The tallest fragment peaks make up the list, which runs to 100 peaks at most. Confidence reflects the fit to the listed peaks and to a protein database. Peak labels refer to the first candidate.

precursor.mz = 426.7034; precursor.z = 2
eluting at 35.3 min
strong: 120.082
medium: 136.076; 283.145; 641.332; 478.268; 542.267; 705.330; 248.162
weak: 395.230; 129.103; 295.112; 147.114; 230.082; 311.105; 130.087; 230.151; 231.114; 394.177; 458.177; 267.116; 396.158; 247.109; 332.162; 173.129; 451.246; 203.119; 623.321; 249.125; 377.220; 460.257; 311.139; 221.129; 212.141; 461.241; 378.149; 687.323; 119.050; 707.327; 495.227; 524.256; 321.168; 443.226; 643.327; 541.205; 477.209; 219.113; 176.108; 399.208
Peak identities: {"y1 +K": 147.114, "y2 +T": 248.162, "y3 +F": 395.230, "y4 +M(ox)": 542.267, "y5 +Y": 705.330, "b2 +FY": 311.139, "b3 +M(ox)": 458.177, "y1-H2O": 129.103, "y1-NH3": 130.087, "y2-H2O": 230.151, "y3-H2O": 377.220, "y4-CH4SO": 478.268, "y4-H2O": 524.256, "y5-CH4SO": 641.332, "y5-H2O": 687.323, "b3-CH4SO": 394.177, "a2": 283.145, "int(FT-CO)": 221.129, "int(FT-H2O)": 231.114, "int(FT)": 249.125, "int(M(ox)F-CO)": 267.116, "int(M(ox)F)": 295.112, "int(YM(ox))": 311.105, "int(M(ox)FT-H2O)": 378.149, "int(M(ox)FT)": 396.158, "F immonium": 120.082, "Y immonium": 136.076}
Top candidate: FYM(ox)FTK, probability 99%
Mods: oxidation on M3
Formula: C42H57N7O10S
Backbone bonds with an ion: 5 of 5
Protein: Peptidylprolyl isomerase domain and WD repeat-containing protein 1 (PPWD1, Q96BP3)
Neutral mass: 851.392 Da

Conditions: This one is from Homo sapiens. Proteolytic enzyme: trypsin. For these spectra the fragmentation method was HCD.